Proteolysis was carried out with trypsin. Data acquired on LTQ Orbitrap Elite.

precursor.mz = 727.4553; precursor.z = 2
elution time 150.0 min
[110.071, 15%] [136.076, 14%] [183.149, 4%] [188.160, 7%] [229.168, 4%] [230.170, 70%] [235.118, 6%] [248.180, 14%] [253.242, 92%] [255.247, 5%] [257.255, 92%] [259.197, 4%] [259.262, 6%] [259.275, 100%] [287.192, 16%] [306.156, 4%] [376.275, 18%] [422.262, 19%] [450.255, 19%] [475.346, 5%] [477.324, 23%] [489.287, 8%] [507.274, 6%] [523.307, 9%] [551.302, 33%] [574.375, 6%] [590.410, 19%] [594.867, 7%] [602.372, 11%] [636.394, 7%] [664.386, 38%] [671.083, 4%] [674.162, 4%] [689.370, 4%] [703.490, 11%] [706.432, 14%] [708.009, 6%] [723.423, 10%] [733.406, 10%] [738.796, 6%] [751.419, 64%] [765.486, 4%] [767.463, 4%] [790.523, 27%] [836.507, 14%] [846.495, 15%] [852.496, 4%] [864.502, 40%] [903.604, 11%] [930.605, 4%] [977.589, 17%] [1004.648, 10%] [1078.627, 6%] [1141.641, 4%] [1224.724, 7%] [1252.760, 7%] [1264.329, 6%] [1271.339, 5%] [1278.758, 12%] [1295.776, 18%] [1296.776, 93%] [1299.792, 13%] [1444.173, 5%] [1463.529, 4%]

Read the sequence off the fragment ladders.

With m/z 727.4553 and charge 2+, the precursor has a neutral mass of 1452.896 Da.

We read the y series from the C-terminus, starting from water plus a proton (19.018):
y1 376.275: +357.257 = K(+229.16)
y2 477.324: +101.049 = T
y3 590.410: +113.086 = L/I
y4 703.490: +113.080 = L/I
y5 790.523: +87.033 = S
y6 903.604: +113.081 = L/I
y7 1004.648: +101.044 = T
Subtract the last y ion from the whole peptide (MH+): 449.26 = perhaps G + Y, after taking off the terminal +229.16 (order unknown)

b series, reading in from the N-terminus, initial value a proton (1.007):
b1 287.192: +286.185 = G with the terminal +229.16
b2 450.255: +163.063 = Y
b3 551.302: +101.047 = T
b4 664.386: +113.084 = L/I
b5 751.419: +87.033 = S
b6 864.502: +113.083 = L/I
b7 977.589: +113.087 = L/I
b8 1078.627: +101.038 = T
MH+ less water exceeds the last b ion by 357.27, corresponding to K(+229.16)

The sequence assigned to this spectrum is [TMT6plex]-GYTLSLLTK[TMT6plex], and its computed mass is 1452.896 Da. The ladders do not distinguish L from I.

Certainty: almost certain
Peaks accounted for:
ion	m/z
y1 +K[TMT6plex]	376.275
y2 +T	477.324
y3 +L	590.410
y4 +L	703.490
y5 +S	790.523
y6 +L	903.604
y7 +T	1004.648
b1 +[TMT6plex]-G	287.192
b2 +Y	450.255
b3 +T	551.302
b4 +L	664.386
b5 +S	751.419
b6 +L	864.502
b7 +L	977.589
b8 +T	1078.627
b5-18	733.406
b6-18	846.495
a1	259.197
a2	422.262
a3	523.307
a4	636.394
a5	723.423
a6	836.507
imm Y	136.076
tag ion	230.170